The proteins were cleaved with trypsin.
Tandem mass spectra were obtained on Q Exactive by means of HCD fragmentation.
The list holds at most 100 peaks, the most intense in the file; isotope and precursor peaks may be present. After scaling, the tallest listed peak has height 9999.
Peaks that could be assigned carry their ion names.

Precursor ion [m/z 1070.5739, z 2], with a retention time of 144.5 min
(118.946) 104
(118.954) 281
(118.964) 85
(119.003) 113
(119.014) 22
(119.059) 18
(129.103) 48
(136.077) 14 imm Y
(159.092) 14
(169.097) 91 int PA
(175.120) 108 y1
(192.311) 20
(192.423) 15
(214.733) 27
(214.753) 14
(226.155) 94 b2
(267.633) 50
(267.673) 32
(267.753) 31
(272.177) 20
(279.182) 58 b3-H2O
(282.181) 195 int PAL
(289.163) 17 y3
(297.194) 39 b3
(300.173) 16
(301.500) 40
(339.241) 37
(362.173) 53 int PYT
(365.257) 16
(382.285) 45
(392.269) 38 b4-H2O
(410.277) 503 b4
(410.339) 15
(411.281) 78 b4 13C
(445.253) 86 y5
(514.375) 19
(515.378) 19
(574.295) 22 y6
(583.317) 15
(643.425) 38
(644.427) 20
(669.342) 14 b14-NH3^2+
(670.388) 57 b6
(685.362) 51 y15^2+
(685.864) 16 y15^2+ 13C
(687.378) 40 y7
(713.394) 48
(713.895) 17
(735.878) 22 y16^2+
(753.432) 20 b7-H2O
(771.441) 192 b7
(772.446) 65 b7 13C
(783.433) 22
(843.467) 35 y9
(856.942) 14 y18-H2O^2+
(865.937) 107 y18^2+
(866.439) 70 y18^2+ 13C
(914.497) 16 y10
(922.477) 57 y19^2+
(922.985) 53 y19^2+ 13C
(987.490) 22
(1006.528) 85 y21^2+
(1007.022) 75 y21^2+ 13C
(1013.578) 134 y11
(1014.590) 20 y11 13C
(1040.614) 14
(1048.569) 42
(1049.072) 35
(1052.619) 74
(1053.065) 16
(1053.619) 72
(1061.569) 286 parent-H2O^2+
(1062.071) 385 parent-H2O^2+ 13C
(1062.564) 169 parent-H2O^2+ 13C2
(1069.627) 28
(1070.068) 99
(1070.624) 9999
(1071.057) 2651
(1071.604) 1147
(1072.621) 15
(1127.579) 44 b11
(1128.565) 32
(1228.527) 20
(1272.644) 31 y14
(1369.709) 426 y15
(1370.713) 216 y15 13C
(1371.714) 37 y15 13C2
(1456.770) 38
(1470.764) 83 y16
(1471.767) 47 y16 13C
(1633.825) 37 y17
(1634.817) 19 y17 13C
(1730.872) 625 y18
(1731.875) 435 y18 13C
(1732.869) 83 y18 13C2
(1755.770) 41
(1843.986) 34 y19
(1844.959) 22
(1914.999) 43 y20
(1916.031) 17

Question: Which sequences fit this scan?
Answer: KPALPYTPGSDVAGVIEGVGGR, firm, 99%

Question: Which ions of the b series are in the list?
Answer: b2, b3, b4, b6, b7 and b11.

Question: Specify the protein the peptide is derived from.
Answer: Quinone oxidoreductase (CRYZ, A0A8V0ZZ17, Gallus gallus), residues 115 to 136 (not unique: other genes encoding it, 1).

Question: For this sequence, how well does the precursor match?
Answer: m/z (calc) = 1070.5735; error = +0.4 ppm.

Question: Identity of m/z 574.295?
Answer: m/z 574.295 corresponds to y6, i.e. the last 6 residues (EGVGGR), charge 1+.